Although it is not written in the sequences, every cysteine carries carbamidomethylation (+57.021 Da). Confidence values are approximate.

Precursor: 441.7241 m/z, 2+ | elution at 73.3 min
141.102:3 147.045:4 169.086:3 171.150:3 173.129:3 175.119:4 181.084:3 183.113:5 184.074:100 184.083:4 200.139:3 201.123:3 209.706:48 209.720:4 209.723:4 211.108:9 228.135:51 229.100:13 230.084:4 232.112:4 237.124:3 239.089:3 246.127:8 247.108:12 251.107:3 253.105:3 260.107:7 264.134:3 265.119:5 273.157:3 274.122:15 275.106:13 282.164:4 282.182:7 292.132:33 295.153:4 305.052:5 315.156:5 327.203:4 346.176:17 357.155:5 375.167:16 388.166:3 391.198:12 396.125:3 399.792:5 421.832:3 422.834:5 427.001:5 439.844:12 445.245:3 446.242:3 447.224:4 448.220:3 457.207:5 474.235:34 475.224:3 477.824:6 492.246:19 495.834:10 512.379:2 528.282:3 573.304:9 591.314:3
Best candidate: VQYTVCI
Confidence: more likely than not
Observed mass: 881.434 Da
Marked peaks: 292.132 -> y2 +CI; 228.135 -> b2 +VQ; 391.198 -> b3 +Y; 492.246 -> b4 +T; 591.314 -> b5 +V; 274.122 -> y2-H2O; 211.108 -> b2-NH3; 474.235 -> b4-H2O; 475.224 -> b4-NH3; 573.304 -> b5-H2O; 200.139 -> a2

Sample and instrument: The specimen is from Mus musculus. Experimental condition: material: cerebrospinal fluid. Protein cleavage by trypsin. MS instrument: Q Exactive HF | fragmentation: HCD.